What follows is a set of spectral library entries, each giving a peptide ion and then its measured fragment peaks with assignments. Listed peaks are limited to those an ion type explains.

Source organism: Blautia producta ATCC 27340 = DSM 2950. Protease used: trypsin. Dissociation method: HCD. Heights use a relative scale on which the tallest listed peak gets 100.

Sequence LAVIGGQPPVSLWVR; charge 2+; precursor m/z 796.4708
159.091 : 4% [Imm-W]
171.112 : 5% [internal-AV]
173.127 : 4% [internal-SL-28]
175.118 : 5% [y(1)]
183.112 : 9% [internal-SL-18]
185.127 : 20% [b(2)]
186.086 : 5% [internal-GQ]
187.106 : 4% [internal-VS]
197.127 : 4% [internal-PV]
201.122 : 7% [internal-SL]
243.107 : 3% [internal-GGQ]
284.195 : 27% [b(3)]
341.217 : 4% [internal-AVIG]
356.191 : 8% [internal-IGGQ]
460.263 : 4% [y(3)]
477.279 : 11% [y(8)^2]
639.377 : 4% [b(7)]
856.500 : 8% [y(7)]
936.519 : 3% [y(8)-17]
953.550 : 100% [y(8)]
1081.604 : 5% [y(9)]
1138.639 : 14% [y(10)]
1195.652 : 46% [y(11)]
1308.743 : 12% [y(12)]
P(correct): 0.99

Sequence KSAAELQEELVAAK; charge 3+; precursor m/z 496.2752
101.071 : 38% [Imm-Q]
102.055 : 32% [Imm-E]
129.102 : 39% [y(1)-18]
130.086 : 11% [y(1)-17]
131.081 : 9% [internal-SA-28]
147.112 : 27% [y(1)]
159.076 : 10% [internal-SA]
171.112 : 6% [internal-VA]
200.138 : 5% [y(2)-18]
201.086 : 13% [internal-AE]
201.123 : 6% [y(2)-17]
215.139 : 6% [internal-EL-28]
218.149 : 38% [y(2)]
230.113 : 6% [internal-SAA]
241.081 : 19% [internal-EE-18]
242.149 : 17% [internal-LQ]
243.133 : 8% [internal-EL]
259.092 : 12% [internal-EE]
272.123 : 7% [internal-AAE]
284.196 : 10% [internal-LVA]
287.168 : 6% [b(3)]
289.186 : 71% [y(3)]
342.202 : 6% [internal-ELV]
354.164 : 11% [internal-EEL-18]
358.208 : 24% [b(4)]
359.155 : 10% [internal-SAAE]
372.176 : 16% [internal-EEL]
388.253 : 46% [y(4)]
435.237 : 10% [y(8)-18^2]
459.253 : 7% [a(5)]
469.239 : 21% [b(5)-18]
471.240 : 7% [internal-EELV]
487.249 : 100% [b(5)]
501.337 : 44% [y(5)]
572.341 : 12% [a(6)]
582.326 : 7% [b(6)-18]
600.333 : 68% [b(6)]
612.368 : 8% [y(6)-18]
630.382 : 45% [y(6)]
728.387 : 22% [b(7)]
741.407 : 11% [y(7)-18]
759.421 : 77% [y(7)]
857.432 : 8% [b(8)]
870.456 : 27% [y(8)-17]
986.475 : 13% [b(9)]
P(correct): 0.99

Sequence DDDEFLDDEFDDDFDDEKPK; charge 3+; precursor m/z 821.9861
102.055 : 36% [Imm-E]
120.080 : 90% [Imm-F]
129.101 : 47% [y(1)-18]
147.112 : 32% [y(1)]
203.065 : 57% [a(2)]
226.153 : 18% [y(2)-18]
231.060 : 100% [b(2)]
244.164 : 87% [y(2)]
346.086 : 96% [b(3)]
360.101 : 58% [internal-DDE]
372.258 : 19% [y(3)]
392.142 : 38% [internal-DEF]
447.133 : 22% [a(4)]
473.186 : 20% [internal-LDDE]
475.128 : 46% [b(4)]
501.296 : 29% [y(4)]
507.171 : 25% [internal-DDEF]
604.186 : 18% [b(5)-18]
616.328 : 32% [y(5)]
622.192 : 20% [b(5)]
685.786 : 17% [y(11)^2]
731.352 : 32% [y(6)]
741.304 : 18% [y(12)-18^2]
807.820 : 23% [y(13)^2]
865.329 : 47% [y(14)^2]
878.414 : 33% [y(7)]
921.881 : 30% [y(15)^2]
993.441 : 32% [y(8)]
995.406 : 31% [y(16)^2]
1108.468 : 39% [y(9)]
1223.500 : 83% [y(10)]
1370.566 : 47% [y(11)]
P(correct): 0.99

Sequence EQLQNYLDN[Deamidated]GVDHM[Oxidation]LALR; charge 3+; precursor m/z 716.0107
101.071 : 14% [Imm-Q]
102.055 : 49% [a(1)]
110.071 : 20% [Imm-H]
136.075 : 38% [Imm-Y]
175.118 : 10% [y(1)]
230.112 : 100% [a(2)]
240.097 : 39% [b(2)-18]
241.080 : 18% [b(2)-17]
258.107 : 32% [b(2)]
353.181 : 16% [b(3)-18]
514.267 : 15% [y(9)^2]
571.780 : 15% [y(10)^2]
629.297 : 18% [y(11)^2]
685.832 : 21% [y(12)^2]
756.418 : 11% [y(6)]
767.364 : 11% [y(13)^2]
824.392 : 14% [y(14)^2]
879.906 : 12% [y(15)-17^2]
1027.514 : 10% [y(9)]
1257.575 : 15% [y(11)]
P(correct): 0.98